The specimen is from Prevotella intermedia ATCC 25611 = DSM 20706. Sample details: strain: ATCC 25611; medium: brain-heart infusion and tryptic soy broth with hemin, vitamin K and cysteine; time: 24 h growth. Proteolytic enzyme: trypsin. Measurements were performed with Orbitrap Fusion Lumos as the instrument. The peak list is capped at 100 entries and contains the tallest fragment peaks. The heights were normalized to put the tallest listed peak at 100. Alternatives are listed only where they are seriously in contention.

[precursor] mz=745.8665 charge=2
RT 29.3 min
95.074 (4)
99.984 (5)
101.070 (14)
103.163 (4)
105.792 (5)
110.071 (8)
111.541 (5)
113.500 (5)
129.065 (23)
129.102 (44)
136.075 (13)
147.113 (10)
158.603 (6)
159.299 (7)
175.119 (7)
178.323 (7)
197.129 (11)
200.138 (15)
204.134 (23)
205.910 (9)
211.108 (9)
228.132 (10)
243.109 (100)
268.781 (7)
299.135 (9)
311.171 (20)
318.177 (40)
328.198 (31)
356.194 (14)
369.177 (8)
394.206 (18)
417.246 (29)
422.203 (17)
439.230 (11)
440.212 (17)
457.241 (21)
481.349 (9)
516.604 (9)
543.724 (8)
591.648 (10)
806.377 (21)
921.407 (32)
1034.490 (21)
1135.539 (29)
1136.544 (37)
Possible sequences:
1. GANLTIDNC(pam)TVNGK - 0.70
Measured neutral mass: 1489.718 Da
Ion assignments:
a2: 101.070
b2: 129.065
y1-H2O: 129.102
y1: 147.113
int NL-CO: 200.138
y2: 204.134
int NL: 228.132
b3: 243.109
y3: 318.177
a4: 328.198
b4: 356.194
y4: 417.246
b5-H2O: 439.230
b5-NH3: 440.212
b5: 457.241
y7: 806.377
y8: 921.407
y9: 1034.490
y10: 1135.539
y10+i: 1136.544